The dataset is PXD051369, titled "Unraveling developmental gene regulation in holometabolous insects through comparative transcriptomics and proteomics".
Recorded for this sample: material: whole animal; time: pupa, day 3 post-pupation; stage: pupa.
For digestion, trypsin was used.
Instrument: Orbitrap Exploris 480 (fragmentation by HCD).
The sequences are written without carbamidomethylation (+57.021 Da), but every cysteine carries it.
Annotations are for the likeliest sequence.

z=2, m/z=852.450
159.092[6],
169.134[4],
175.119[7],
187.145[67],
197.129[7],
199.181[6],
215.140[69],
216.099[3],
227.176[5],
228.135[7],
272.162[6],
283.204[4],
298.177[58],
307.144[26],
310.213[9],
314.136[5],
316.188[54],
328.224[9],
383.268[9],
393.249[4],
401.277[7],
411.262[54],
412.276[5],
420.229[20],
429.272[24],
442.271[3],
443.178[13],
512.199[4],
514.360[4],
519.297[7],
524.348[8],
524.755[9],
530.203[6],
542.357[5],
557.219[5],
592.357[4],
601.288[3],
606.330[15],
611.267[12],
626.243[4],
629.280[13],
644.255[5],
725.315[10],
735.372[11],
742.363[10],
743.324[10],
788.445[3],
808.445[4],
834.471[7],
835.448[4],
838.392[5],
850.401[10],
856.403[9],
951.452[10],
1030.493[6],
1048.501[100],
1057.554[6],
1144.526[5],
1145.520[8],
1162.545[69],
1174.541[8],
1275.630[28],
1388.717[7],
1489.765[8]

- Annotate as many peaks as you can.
  y2 307.144
y3 420.229
y4 519.297
y5 606.330
y6 735.372
y7 850.401
y8 951.452
y9 1048.501
y9 2+ 524.755
y10 1162.545
y11 1275.630
y12 1388.717
y13 1489.765
b2 215.140
b3 316.188
b4 429.272
b5 542.357
y9-H2O 1030.493
y10-H2O 1144.526
y10-NH3 1145.520
b2-H2O 197.129
b3-H2O 298.177
b4-H2O 411.262
b5-H2O 524.348
a2 187.145
a4 401.277
a5 514.360
int. LI-CO 199.181
int. LI 227.176
int. IN 228.135
int. LTL-H2O 310.213
int. PTD 314.136
int. LTL 328.224
int. TLIN 442.271
int. PTDE 443.178
int. PTDESV 629.280

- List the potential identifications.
  TLTLINPTDESVICK (prob. 99%)

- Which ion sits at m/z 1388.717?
  The peak at m/z 1388.717 is y12: the last 12 residues (LINPTDESVICK), charge 1+.

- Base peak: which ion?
  What appears at m/z 1048.501 is y9, namely the last 9 residues (PTDESVICK), charge 1+.

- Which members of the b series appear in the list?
  b2, b3, b4 and b5.

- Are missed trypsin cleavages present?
  It has none.